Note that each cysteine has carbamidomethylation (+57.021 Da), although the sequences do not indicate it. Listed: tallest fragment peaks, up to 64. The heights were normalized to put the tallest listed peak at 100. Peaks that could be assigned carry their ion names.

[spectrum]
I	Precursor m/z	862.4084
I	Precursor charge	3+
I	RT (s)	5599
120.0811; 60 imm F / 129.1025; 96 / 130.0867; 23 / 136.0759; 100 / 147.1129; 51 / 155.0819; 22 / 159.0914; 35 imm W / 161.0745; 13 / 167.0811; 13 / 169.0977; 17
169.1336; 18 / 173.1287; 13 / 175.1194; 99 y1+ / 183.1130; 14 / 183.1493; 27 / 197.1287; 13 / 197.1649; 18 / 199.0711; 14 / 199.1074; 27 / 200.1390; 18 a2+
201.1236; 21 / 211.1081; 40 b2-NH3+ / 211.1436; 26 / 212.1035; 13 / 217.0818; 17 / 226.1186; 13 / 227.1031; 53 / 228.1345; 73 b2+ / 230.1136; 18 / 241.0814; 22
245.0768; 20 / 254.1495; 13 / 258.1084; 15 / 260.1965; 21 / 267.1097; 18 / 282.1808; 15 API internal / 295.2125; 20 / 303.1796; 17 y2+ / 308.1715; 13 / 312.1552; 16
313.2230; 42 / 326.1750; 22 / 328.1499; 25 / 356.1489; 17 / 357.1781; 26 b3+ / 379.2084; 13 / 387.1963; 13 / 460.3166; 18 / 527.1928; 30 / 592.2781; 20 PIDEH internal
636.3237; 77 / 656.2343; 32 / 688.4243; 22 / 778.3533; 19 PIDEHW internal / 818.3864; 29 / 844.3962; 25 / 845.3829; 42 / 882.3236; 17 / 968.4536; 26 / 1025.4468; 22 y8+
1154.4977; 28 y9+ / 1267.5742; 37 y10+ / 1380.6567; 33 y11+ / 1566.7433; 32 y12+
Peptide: VQEAPIDEHWIIECNDSVFQR
Match confidence: 90%
Calculated mass: 2584.2016 Da | Bond coverage: 9 of 20 | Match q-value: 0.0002 | Protein match: Guanidinoacetate N-methyltransferase (GAMT, A0ABI8A0P6) | Observed mass: 2584.203 Da | Order taken from the database: V1-Q2, A4-H9, C14-F19

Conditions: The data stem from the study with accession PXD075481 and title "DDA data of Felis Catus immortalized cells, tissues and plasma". In terms of species, the sample is from Felis catus. Recorded for this sample: material: brain tissue; health: healthy. Proteins were proteolysed with trypsin. MS instrument: Q Exactive HF | fragmentation: HCD.